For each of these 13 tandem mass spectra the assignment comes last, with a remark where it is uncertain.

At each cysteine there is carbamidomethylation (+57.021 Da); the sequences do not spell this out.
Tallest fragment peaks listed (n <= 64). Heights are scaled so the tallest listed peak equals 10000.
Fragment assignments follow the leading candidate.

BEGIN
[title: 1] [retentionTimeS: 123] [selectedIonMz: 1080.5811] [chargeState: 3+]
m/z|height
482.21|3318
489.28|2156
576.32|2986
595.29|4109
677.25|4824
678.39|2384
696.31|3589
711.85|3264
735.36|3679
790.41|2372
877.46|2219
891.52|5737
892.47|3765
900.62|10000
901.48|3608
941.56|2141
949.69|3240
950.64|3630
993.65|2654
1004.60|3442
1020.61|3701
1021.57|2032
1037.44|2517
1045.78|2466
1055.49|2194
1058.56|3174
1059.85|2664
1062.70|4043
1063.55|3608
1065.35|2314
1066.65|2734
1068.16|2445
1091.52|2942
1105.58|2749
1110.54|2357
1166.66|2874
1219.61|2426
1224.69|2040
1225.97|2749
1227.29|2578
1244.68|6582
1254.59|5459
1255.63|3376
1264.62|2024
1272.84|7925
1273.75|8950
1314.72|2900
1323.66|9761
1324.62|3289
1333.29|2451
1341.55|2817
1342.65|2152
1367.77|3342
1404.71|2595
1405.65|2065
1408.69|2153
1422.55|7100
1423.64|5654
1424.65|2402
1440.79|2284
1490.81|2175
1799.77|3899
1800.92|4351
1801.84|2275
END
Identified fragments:
489.28  y4
576.32  y5 +S
677.25  y6 +T
790.41  y7 +L
891.52  y8 +T
1004.60  y9 +L
1105.58  y10 +T
1404.71  y13 +GEL
1799.77  y17
900.62  y17++
993.65  y19++ +SV
1110.54  y21++ +AY
1272.84  y25++
1408.69  y28++ +GIT
482.21  b5
595.29  b6 +I
696.31  b7 +T
1020.61  b11
1091.52  b12 +A
1254.59  b13 +Y
1341.55  b14 +S
1068.16  b22++
1225.97  b25++ +TLT
735.36  b8-H2O
1440.79  b15 or b29++
678.39  y6 13C
892.47  y8 13C
1021.57  b11 13C
1255.63  b13 13C
1342.65  b14 13C
1405.65  y13 13C
1800.92  y17 13C
Proposed peptides: {"[+26.0157]-LDVAGITGPVAAYSVPANIGELTLTLTSEVNK": 0.85}

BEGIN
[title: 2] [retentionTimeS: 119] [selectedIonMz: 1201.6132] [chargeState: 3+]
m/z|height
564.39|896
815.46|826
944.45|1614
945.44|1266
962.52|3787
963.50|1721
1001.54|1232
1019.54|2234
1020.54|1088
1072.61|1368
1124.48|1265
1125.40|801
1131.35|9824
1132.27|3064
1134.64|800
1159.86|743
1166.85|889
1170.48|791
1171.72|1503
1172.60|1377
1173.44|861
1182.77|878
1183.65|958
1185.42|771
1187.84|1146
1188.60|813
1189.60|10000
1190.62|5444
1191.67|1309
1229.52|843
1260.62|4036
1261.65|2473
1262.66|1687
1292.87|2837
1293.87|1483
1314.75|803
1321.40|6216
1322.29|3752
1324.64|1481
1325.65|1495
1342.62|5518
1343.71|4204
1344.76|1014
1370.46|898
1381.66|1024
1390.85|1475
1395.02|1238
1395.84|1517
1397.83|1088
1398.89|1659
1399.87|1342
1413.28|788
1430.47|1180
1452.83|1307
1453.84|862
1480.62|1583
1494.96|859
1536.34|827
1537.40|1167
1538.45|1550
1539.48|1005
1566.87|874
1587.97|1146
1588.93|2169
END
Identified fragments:
564.39  y5
1189.60  y11
1260.62  y12 +A
1131.35  y22++
1187.84  y23++ +L
1292.87  y25++ +PL
1321.40  y26++ +G
1395.02  y27++ +F
1430.47  y28++ +A
1494.96  y29++ +E
815.46  b8
962.52  b9 +F
1019.54  b10 +G
1229.52  b12 +PL
1342.62  b13 +L
1413.28  b28++
944.45  b9-H2O
1001.54  b10-H2O
1324.64  b13-H2O
1325.65  b13-NH3
963.50  b9 13C
1020.54  b10 13C
1190.62  y11 13C
1261.65  y12 13C
1343.71  b13 13C
Proposed peptides: {"ASQNTIEAFGPLLPE[+14.0157]FLGGSADLAPSNLTLWSGSK": 0.25, "ASQNTIEAFGPLLPEFLGGSAD[+14.0157]LAPSNLTLWSGSK": 0.10}
These differ only in where the modification sits.

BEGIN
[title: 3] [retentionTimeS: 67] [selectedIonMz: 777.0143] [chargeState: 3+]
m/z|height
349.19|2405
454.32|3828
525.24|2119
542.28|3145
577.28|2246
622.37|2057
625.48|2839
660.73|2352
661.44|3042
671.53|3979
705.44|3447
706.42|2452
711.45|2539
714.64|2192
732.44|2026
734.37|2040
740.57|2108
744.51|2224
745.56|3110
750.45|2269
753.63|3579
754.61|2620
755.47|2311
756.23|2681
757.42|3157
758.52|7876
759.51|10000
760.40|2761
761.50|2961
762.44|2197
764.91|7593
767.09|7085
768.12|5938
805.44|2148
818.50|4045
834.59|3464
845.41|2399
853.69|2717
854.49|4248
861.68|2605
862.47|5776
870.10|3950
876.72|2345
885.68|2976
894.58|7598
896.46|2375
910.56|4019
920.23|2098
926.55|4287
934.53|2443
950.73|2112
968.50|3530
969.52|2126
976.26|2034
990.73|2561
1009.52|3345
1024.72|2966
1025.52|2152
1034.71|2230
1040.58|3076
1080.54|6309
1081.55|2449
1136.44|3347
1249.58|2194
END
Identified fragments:
349.19  y3 +SSR
577.28  y5 +DL
805.44  y7 +NN
862.47  y8 +G
1009.52  y9 +M[+15.9949]
1080.54  y10 +A
894.58  y17++
542.28  b6
1136.44  b12
1249.58  b13 +I
625.48  b13++
660.73  b14++ +A
734.37  b15++ +M[+15.9949]
934.53  b19++
845.41  y8-NH3
525.24  b6-NH3
705.44  y13++ or b7
1034.71  b21++ or y20-H2O++
1081.55  y10 13C
Proposed peptides: {"N[+0.9840]GANAIYSGASEIAM[+15.9949]GNNDLSSR": 0.55, "NGAN[+0.9840]AIYSGASEIAM[+15.9949]GNNDLSSR": 0.30}
These differ only in where the modification sits.

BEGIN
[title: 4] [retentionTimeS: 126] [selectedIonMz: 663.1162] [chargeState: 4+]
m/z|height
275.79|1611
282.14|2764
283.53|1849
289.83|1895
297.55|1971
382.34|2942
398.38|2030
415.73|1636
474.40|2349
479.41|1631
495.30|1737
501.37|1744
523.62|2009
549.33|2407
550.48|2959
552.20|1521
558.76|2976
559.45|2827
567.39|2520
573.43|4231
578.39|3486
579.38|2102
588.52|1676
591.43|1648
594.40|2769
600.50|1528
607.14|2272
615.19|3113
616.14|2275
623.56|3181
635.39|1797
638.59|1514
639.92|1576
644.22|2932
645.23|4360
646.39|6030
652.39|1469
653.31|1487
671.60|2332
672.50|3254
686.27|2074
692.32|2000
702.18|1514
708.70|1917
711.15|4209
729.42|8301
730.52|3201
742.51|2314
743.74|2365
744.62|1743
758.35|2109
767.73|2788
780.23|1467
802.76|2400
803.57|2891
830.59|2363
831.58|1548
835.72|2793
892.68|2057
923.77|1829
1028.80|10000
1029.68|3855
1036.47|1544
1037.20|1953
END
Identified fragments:
474.40  y4
573.43  y5 +V
672.50  y6 +V
729.42  y7 +G
830.59  y8 +T
711.15  y14++
767.73  y15++ +I
923.77  y18++ +QLA
1028.80  y20++ +PL
398.38  b4
495.30  b5 +P
594.40  b6 +V
644.22  b13++
730.52  y7 13C
831.58  y8 13C
Proposed peptides: {"[+42.0106]-LGANPVPLQLAIGAEEGFTGVVDLVK": 0.75}

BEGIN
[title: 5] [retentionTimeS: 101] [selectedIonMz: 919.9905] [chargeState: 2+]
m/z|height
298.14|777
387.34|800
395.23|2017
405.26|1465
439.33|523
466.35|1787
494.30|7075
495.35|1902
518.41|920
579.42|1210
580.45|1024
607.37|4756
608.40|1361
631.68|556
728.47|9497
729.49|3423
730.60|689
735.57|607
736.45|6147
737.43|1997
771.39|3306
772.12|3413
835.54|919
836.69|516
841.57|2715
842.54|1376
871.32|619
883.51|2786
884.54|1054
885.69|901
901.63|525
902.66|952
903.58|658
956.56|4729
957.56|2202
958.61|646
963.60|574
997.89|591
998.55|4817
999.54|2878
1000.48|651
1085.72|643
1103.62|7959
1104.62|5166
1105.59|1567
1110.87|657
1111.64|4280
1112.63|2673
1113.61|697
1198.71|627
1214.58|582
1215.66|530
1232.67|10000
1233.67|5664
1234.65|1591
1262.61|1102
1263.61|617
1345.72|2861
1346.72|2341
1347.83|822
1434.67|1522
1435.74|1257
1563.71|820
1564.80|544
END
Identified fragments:
405.26  y3 +EEK
518.41  y4 +L
728.47  y6 +PL
841.57  y7 +L
956.56  y8 +D
1103.62  y9 +F
1232.67  y10 +E
1345.72  y11 +I
771.39  y13++ +PV
298.14  b3 +[+26.0157]-VGD
395.23  b4 +P
494.30  b5 +V
607.37  b6 +I
736.45  b7 +E
883.51  b8 +F
998.55  b9 +D
1111.64  b10 +L
1085.72  y9-H2O
1214.58  y10-H2O
466.35  a5
579.42  a6
495.35  b5 13C
608.40  b6 13C
729.49  y6 13C
737.43  b7 13C
842.54  y7 13C
884.54  b8 13C
957.56  y8 13C
999.54  b9 13C
1104.62  y9 13C
1112.63  b10 13C
1233.67  y10 13C
1346.72  y11 13C
Proposed peptides: {"[+26.0157]-VGDPVIEFDLPLLEEK": 0.90}

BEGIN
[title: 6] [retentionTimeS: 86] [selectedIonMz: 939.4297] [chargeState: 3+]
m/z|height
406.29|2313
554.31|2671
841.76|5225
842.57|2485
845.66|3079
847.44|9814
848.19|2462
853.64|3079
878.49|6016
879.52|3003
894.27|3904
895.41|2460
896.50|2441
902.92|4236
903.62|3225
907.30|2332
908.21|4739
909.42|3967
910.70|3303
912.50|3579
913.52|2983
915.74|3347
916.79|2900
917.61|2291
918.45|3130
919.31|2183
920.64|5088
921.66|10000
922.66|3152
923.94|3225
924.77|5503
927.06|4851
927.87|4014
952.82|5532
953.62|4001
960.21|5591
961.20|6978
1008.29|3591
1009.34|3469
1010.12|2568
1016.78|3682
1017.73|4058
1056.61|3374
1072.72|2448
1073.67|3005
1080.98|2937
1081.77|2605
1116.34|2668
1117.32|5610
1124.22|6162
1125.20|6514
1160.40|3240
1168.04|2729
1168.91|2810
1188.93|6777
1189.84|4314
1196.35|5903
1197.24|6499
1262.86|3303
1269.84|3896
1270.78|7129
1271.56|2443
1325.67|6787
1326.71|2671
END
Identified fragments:
853.64  y14++
961.20  y16++ +SQ
1017.73  y17++ +L
1125.20  y19++ +SQ
1168.91  y20++ +S
1197.24  y21++ +G
1270.78  y22++ +F
1160.40  b20++
1072.72  y18-H2O++
406.29  b3-H2O
Proposed peptides: {"EFFGSSQLSQFM[+31.9898]DQNNPLSEITHK": 0.35}

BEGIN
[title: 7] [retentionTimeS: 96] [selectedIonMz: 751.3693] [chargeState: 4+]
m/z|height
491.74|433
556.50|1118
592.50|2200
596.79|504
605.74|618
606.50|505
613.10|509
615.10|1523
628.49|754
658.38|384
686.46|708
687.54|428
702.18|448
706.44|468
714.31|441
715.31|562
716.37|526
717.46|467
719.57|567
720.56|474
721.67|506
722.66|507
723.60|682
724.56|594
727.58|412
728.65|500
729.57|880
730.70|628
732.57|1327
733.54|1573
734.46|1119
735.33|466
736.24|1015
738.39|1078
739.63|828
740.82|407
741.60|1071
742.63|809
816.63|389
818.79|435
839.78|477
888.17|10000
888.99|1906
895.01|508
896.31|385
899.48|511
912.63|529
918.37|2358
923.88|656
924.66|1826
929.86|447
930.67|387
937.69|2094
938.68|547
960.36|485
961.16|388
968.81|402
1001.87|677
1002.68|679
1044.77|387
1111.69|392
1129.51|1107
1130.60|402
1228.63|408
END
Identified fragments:
729.57  y12++
888.17  y15++ +PYG
592.50  y15+++
937.69  y16++ +V
628.49  b6
741.60  b7 +L
899.48  b9 +GT
1129.51  b11 +TQ[+0.9840]
615.10  b12++ +V
1111.69  b11-H2O
1130.60  b11 13C
Proposed peptides: {"TLAQDVLGTTQ[+0.9840]VPYGDEVFDFGKPFEK": 0.80}

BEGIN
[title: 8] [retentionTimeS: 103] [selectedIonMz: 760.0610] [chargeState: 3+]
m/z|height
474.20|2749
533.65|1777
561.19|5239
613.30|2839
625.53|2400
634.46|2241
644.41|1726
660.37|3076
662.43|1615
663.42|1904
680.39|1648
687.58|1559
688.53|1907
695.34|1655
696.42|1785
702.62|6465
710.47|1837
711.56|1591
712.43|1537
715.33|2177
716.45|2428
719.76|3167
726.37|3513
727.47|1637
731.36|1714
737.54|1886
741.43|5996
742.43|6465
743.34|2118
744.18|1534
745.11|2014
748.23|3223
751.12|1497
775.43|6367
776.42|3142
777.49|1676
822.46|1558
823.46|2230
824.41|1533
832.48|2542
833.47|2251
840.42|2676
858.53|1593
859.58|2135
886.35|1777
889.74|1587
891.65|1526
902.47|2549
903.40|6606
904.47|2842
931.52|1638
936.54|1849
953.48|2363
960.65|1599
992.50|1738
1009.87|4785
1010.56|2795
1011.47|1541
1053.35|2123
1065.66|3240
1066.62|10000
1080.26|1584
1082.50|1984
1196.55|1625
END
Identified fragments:
474.20  y4
561.19  y5 +S
660.37  y6 +V
775.43  y7 +D
903.40  y8 +Q
663.42  y11++ +GW[+15.9949]Y
719.76  y12++ +L
613.30  b6
726.37  b7 +L
840.42  b8 +N
953.48  b9 +L
1010.56  b10 +G
688.53  b12++ +W[+15.9949]Y
859.58  b15++ +QDV
960.65  b17++ +SD
1009.87  b18++ +V
822.46  b8-H2O
992.50  b10-H2O
1066.62  b19++ or y9
727.47  b7 13C
776.42  y7 13C
904.47  y8 13C
1011.47  b10 13C
Proposed peptides: {"LTGNNLLNLGW[+15.9949]YQDVSDVLK": 0.65}

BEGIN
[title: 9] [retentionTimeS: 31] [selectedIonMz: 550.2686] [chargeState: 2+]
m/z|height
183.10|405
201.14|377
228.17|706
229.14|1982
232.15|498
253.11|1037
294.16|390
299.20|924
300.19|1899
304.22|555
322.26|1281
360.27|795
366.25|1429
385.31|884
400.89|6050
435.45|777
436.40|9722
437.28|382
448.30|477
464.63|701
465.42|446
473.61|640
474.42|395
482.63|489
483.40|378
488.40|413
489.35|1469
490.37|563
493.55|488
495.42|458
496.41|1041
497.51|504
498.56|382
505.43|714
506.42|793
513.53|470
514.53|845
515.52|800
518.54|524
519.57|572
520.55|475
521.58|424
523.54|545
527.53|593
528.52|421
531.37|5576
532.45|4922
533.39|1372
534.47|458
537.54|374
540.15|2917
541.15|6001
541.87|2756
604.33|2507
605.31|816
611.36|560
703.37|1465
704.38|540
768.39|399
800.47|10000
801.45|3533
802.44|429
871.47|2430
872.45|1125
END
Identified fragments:
232.15  y2 +GR
360.27  y3 +Q
489.35  y4 +E
604.33  y5 +D
703.37  y6 +V
800.47  y7 +P
400.89  y7++
871.47  y8 +A
436.40  y8++
229.14  b2 +LN[+0.9840]
300.19  b3 +A
496.41  b5 +PV
611.36  b6 +D
201.14  a2
541.15  p-H2O++
490.37  y4 13C
605.31  y5 13C
704.38  y6 13C
801.45  y7 13C
872.45  y8 13C
Proposed peptides: {"LN[+0.9840]APVDEQGR": 0.95}

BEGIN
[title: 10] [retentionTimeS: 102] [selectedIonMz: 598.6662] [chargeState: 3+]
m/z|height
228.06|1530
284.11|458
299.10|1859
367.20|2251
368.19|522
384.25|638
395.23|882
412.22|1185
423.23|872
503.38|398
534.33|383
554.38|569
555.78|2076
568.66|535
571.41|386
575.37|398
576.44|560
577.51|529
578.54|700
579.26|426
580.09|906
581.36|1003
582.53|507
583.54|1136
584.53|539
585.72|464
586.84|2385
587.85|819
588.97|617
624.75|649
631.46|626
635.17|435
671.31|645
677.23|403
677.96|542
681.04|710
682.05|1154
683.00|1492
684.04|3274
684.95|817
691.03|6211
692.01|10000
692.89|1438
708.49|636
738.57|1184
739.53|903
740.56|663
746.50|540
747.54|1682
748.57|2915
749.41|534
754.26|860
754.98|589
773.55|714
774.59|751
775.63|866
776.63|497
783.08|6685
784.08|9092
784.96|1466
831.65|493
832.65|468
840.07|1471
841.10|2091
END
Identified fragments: no ion series assigned
Proposed peptides: unidentified

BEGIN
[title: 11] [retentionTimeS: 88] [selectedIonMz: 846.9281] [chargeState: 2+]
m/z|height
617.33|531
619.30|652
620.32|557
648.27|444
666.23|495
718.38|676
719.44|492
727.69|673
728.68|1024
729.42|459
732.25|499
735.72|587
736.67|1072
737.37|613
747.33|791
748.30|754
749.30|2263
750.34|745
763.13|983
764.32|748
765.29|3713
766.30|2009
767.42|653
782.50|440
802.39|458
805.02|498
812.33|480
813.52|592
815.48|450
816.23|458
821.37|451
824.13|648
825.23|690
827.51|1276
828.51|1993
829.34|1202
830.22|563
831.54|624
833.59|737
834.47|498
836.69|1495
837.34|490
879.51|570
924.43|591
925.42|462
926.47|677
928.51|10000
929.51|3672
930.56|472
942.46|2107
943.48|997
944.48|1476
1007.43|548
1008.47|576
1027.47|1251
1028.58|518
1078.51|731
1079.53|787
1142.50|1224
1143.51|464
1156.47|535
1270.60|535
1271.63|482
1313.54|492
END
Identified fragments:
617.33  y5
718.38  y6 +T
831.54  y7 +L
928.51  y8 +P
1027.47  y9 +V
1142.50  y10 +D
1270.60  y11 +Q
666.23  b5
765.29  b6 +V
648.27  b5-H2O
747.33  b6-H2O
766.30  b6 13C
929.51  y8 13C
1028.58  y9 13C
1143.51  y10 13C
1271.63  y11 13C
Proposed peptides: {"GYW[+15.9949]QDVPLTDILTR": 0.85}

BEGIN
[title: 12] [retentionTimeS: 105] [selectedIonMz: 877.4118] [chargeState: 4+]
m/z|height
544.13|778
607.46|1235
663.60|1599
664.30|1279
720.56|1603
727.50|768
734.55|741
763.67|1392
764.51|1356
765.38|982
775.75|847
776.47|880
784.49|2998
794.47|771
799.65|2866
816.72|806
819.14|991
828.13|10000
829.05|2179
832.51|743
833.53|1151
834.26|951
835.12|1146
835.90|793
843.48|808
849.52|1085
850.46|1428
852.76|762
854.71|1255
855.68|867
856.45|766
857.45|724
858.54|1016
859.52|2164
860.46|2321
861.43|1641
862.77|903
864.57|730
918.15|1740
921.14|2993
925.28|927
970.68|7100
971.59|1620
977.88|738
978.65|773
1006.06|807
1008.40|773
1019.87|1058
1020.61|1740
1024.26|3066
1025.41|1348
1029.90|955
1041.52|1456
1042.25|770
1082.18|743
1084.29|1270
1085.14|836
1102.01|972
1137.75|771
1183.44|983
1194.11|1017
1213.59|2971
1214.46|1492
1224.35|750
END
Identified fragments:
727.50  y6
1213.59  y10
720.56  y12++ +LI
828.13  y15++ +GAS
921.14  y17++ +SV
970.68  y18++ +V
1084.29  y20++ +QV
925.28  b7
1024.26  b8 +V
1082.18  b20-H2O++
799.65  y14++ or y22+++
1025.41  b8 13C
1214.46  y10 13C
Proposed peptides: {"[+42.0106]-DQVDYM[+15.9949]DVSTQQVVSVGASLIPFLEHDDANR": 0.75}

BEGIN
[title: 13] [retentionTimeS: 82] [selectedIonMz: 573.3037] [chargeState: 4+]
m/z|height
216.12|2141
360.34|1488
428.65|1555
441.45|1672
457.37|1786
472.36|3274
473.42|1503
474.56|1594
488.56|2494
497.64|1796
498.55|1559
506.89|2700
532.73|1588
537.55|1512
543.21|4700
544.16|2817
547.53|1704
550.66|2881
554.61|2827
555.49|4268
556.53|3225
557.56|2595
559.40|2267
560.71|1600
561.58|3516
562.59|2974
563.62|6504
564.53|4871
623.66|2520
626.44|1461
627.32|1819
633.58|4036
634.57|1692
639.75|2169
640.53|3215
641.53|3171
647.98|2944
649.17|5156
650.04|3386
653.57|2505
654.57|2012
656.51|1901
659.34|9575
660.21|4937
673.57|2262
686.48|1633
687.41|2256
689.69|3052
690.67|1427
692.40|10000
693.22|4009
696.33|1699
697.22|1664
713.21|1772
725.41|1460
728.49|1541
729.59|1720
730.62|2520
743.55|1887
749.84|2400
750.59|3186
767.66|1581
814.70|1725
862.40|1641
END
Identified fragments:
728.49  y6
563.62  y10++
649.17  y12++ +GD
692.40  y19+++
216.12  b2 +TN
639.75  b12++
689.69  b13++ +V
Proposed peptides: {"TNVPHIFAIGDIVGQPM[+15.9949]LAH[+15.9949]K": 0.20, "TNVPHIFAIGDIVGQP[+15.9949]M[+15.9949]LAHK": 0.20}
These differ only in where the modification sits.

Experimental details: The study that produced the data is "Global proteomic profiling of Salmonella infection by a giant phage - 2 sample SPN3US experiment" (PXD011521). The peptides come from proteins digested with trypsin. The spectra were recorded on LTQ Orbitrap Velos. MS2 resolution: low (0.5 m/z tolerance).